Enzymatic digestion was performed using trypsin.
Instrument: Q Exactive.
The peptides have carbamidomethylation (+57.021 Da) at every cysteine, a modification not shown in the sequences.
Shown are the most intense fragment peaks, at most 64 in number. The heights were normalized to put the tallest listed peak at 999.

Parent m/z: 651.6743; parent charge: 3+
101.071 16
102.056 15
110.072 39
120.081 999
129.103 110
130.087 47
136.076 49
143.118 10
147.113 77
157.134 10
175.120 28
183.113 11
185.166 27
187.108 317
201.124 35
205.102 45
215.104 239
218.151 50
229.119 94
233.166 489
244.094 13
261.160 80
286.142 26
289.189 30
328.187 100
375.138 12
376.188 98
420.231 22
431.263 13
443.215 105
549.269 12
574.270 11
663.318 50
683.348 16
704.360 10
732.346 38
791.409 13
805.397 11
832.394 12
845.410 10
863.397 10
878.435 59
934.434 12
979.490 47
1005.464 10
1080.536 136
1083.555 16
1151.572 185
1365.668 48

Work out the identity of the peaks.
147.113	y(1) +K
218.151	y(2) +A
289.189	y(3) +A
420.231	y(4) +M
549.269	y(5) +E
663.318	y(6) +N
791.409	y(7) +K
878.435	y(8) +S
979.490	y(9) +T
1080.536	y(10) +T
1151.572	y(11) +A
1365.668	y(13) +DV
683.348	y(13)^2+
261.160	b(2) +FI
376.188	b(3) +D
129.103	y(1)-18
130.087	y(1)-17
201.124	y(2)-17
233.166	a(2)
187.108	DV-28 internal
215.104	DV internal
229.119	ID internal
244.094	NE internal
286.142	DVA internal
328.187	IDV internal
443.215	DVID internal
102.056	immonium E
120.081	immonium F

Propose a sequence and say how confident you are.
FIDVIDVATTSKNEMAAK, probability 99%

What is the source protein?
ABC transporter domain-containing protein (HMPREF9195_00119, A0AA87NUA9, Treponema medium), residues 210 to 227.

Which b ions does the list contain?
b2 and b3.

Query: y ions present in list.
y1, y2, y3, y4, y5, y6, y7, y8, y9, y10, y11 and y13.

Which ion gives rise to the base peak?
You are looking at immonium F at m/z 120.081, which corresponds to the immonium ion of phenylalanine.